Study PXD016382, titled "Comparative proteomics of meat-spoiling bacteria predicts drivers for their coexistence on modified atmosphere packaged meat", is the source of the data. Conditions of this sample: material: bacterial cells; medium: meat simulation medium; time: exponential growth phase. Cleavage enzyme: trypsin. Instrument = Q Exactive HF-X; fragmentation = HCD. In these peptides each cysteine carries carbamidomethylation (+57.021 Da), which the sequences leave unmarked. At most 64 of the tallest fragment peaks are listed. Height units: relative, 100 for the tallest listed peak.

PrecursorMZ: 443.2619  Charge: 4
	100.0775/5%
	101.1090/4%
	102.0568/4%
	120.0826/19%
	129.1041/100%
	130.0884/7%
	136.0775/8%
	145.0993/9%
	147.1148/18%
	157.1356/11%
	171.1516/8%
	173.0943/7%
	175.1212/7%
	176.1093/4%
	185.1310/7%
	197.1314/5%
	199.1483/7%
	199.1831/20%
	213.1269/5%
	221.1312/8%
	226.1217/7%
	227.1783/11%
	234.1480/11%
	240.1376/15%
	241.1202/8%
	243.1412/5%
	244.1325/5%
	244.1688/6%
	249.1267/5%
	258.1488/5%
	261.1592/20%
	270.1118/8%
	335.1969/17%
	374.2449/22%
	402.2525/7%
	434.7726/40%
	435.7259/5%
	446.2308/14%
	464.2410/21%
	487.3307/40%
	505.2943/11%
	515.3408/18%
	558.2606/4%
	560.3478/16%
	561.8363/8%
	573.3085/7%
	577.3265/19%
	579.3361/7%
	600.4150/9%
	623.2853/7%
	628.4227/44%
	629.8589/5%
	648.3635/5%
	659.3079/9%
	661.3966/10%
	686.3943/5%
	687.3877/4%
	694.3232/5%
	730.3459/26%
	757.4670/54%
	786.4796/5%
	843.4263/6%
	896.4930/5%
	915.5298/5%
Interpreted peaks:
147.1148,y1 +K
234.1480,y2 +S
335.1969,y3 +T
464.2410,y4 +E
577.3265,y5 +I
648.3635,y6 +A
227.1783,b2 +IL
505.2943,b10^2
561.8363,b11^2 +L
129.1041,y1-H2O
130.0884,y1-NH3
446.2308,y4-H2O
199.1831,a2
101.1090,imm. K
102.0568,imm. E
Possible sequences:
1) ILKGEAKPGDLAIETSK [confident, 99%]
Theoretical neutral mass: 1768.9935 Da; Intensity explained: 33%; Bond coverage: 8 of 16; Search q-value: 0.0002; Organism: Carnobacterium maltaromaticum; Observed mass: 1769.018 Da; Residues the ladder does not order: K3-D10